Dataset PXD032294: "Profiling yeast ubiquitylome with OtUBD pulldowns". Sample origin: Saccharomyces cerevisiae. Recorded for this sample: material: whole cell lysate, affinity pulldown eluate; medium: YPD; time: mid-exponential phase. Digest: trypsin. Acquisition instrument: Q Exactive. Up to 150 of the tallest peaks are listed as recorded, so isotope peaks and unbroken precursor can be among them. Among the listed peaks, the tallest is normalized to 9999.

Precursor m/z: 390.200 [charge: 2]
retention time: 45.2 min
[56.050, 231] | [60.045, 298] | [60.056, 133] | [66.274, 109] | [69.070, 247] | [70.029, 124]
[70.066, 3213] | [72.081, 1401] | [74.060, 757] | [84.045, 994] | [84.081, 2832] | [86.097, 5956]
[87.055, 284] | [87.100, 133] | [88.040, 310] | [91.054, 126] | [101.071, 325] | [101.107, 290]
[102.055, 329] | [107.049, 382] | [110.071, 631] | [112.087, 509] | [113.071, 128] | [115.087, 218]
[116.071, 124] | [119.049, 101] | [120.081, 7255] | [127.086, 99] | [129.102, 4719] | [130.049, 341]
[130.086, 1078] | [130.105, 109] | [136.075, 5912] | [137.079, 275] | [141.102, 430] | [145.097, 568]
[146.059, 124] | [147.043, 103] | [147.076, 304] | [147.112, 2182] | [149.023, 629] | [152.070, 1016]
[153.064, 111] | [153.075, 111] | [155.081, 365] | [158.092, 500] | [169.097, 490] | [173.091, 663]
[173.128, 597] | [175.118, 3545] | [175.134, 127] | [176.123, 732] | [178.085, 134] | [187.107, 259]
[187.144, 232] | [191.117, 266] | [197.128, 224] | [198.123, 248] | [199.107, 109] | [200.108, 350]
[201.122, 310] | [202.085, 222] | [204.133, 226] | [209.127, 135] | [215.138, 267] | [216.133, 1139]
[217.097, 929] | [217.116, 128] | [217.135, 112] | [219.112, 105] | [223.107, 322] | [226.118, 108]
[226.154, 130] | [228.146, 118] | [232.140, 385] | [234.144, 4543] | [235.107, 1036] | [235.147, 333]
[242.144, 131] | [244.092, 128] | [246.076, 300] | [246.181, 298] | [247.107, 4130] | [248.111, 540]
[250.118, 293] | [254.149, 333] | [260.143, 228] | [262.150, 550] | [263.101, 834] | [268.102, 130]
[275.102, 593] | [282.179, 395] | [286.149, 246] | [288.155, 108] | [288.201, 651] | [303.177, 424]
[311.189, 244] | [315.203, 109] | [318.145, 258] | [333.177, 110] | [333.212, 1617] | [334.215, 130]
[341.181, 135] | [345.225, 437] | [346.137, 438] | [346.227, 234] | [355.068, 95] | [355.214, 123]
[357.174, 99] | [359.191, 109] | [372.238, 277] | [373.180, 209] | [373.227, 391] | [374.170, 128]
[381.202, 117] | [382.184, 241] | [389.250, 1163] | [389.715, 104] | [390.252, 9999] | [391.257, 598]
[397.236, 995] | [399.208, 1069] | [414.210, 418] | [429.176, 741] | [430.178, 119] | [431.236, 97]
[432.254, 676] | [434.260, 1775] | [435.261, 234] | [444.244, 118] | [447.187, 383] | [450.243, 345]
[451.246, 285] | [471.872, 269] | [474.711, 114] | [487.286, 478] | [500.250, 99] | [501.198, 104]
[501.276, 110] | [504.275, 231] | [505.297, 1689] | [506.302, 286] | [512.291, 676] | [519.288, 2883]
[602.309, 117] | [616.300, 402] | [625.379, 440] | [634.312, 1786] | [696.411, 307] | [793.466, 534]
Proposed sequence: (-17.03)-QYATVSK
Chance of being right: 99%
Next best: -
PTMs: cyclisation to pyroglutamate on the N-terminus
Formula: C35H54N8O12
Bonds covered: 5 of 6
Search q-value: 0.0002
Neutral mass: 778.385 Da
Stretches of unproven order: Q1-Y2
Fragment annotation: 147.11 -> y1, 234.14 -> y2, 333.21 -> y3, 434.26 -> y4, 505.30 -> y5, 275.10 -> b2, 346.14 -> b3, 447.19 -> b4, 129.10 -> y1-18, 130.09 -> y1-17, 216.13 -> y2-18, 217.12 -> y2-17, 315.20 -> y3-18, 487.29 -> y5-18, 429.18 -> b4-18, 84.05 -> a1, 247.11 -> a2, 318.15 -> a3, 288.16 -> internal TVS, 359.19 -> internal ATVS, 60.05 -> immonium S, 72.08 -> immonium V, 74.06 -> immonium T, 84.08 -> immonium K-17, 101.07 -> immonium Q, 101.11 -> immonium K, 136.08 -> immonium Y, 130.11 -> y1-18 M+1, 137.08 -> immonium Y M+1, 217.14 -> y2-18 M+1, 235.15 -> y2 M+1, 248.11 -> a2 M+1, 334.22 -> y3 M+1, 430.18 -> b4-18 M+1, 435.26 -> y4 M+1, 506.30 -> y5 M+1